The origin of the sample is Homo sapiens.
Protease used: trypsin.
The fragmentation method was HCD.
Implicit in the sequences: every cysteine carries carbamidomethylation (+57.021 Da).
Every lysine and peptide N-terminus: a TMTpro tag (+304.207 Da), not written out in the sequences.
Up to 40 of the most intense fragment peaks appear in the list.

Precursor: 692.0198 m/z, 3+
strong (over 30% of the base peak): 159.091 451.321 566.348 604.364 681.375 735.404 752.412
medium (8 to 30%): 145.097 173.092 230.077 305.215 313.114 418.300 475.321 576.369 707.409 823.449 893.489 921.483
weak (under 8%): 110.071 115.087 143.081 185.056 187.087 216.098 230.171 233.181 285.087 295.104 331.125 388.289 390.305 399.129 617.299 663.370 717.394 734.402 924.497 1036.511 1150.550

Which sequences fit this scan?
LGEMWN(+0.98)NTAADDK (very likely) / LGEMWNN(+0.98)TAADDK (long shot)
Same sequence; the site is what is uncertain.

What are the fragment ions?
115.087: int. AA-CO; 143.081: int. AA; 145.097: int. TA-CO; 159.091: imm. W; 173.092: int. TA; 216.098: int. NT; 230.077: int. N(+0.98)N; 305.215: intact tag; 313.114: int. N(+0.98)NT-H2O; 331.125: int. N(+0.98)NT; 390.305: a1; 418.300: b1; 451.321: y1; 475.321: b2; 566.348: y2; 576.369: a3; 604.364: b3; 663.370: y3-H2O; 681.375: y3; 707.409: a4; 717.394: b4-H2O; 734.402: y4-H2O; 735.404: b4; 752.412: y4; 823.449: y5; 893.489: a5; 921.483: b5; 924.497: y6; 1036.511: b6; 1150.550: b7

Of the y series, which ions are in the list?
y1, y2, y3, y4, y5 and y6.